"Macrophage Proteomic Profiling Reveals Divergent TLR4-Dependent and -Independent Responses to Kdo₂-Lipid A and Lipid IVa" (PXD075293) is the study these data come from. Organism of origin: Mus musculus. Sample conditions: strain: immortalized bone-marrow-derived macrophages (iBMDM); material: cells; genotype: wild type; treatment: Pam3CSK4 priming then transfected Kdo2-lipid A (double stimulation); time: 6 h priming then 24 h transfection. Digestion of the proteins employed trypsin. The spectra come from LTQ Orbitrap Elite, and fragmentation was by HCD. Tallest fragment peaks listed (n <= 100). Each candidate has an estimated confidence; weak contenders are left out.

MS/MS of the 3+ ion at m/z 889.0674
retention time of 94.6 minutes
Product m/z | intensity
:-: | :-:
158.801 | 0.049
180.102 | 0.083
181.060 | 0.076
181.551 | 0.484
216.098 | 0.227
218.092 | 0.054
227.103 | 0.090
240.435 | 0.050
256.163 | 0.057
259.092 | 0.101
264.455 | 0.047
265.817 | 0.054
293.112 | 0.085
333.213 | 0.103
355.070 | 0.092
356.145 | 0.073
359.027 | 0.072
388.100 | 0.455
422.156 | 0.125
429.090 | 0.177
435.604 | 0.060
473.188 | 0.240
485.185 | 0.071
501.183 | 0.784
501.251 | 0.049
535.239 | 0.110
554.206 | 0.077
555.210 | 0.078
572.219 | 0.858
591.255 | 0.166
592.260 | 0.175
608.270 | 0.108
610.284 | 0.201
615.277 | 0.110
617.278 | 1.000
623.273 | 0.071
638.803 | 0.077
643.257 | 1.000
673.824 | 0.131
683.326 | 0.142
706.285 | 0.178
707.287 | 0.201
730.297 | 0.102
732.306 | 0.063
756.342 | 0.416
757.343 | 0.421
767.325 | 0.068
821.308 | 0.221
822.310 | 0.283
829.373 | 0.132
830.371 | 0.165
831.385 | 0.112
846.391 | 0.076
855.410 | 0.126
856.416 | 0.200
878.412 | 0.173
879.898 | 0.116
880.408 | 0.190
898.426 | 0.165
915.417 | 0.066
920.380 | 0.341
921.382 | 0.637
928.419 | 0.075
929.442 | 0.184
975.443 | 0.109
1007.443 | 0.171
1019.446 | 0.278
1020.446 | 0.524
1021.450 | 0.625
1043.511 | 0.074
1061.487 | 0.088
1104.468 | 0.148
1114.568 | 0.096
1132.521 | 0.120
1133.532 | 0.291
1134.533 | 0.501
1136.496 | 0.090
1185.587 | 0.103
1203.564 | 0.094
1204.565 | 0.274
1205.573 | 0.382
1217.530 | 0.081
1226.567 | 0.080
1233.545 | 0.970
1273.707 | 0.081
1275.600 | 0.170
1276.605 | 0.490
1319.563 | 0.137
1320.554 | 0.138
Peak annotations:
mz,ion
333.21,y(3)
878.41,y(8)
1007.44,y(9)
1136.50,y(10)
1233.55,y(11)
617.28,y(11)++
673.82,y(12)++
216.10,b(2)
898.43,b(8)
1061.49,b(9)
1319.56,b(11)
608.27,y(11)-H2O++
767.33,b(7)-H2O
880.41,b(8)-H2O
Best candidate: SQPIDDEIYEELPEEEEDTASVK
Assignment confidence: 0.90
Mods: none; Calculated mass: 2664.1814 Da; Precursor mass error: -0.4 ppm; Intensity explained: 19%; Cleavages seen: 9 of 22; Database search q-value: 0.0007; From protein: Src kinase-associated phosphoprotein 2 (Skap2, Q3UND0); Order taken from the database: S1-Q2, P3-I8, E16-A20, S21-K23